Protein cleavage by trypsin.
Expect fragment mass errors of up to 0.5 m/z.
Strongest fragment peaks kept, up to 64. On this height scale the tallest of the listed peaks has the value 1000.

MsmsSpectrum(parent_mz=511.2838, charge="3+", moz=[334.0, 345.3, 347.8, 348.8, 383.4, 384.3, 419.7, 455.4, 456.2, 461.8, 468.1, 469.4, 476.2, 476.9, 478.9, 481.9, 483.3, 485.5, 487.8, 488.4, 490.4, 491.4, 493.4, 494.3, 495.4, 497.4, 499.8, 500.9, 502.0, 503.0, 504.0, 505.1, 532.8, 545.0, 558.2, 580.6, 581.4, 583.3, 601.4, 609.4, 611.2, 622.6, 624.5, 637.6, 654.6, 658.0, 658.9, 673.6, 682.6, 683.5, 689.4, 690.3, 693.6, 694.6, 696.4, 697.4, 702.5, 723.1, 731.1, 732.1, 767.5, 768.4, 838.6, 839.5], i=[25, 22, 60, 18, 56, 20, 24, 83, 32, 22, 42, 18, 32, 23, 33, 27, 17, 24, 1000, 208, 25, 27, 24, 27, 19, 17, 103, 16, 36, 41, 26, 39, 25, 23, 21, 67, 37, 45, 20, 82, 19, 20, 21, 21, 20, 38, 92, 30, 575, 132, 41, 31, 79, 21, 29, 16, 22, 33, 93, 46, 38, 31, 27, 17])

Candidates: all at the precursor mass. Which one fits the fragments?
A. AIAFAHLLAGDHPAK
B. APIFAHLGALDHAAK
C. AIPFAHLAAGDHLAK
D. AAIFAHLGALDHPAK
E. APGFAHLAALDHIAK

Option: E; peptide: APGFAHLAALDHIAK. b and y ions matched to peaks: 9 for A, 7 for B, 8 for C, 6 for D and 21 for E.

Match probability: 0.99
Identified fragments: 583.3 -> y5; 696.4 -> y6; 767.5 -> y7; 838.6 -> y8; 682.6 -> y13++; 455.4 -> y13+++; 731.1 -> y14++; 487.8 -> y14+++; 697.4 -> y6 isotope; 839.5 -> y8 isotope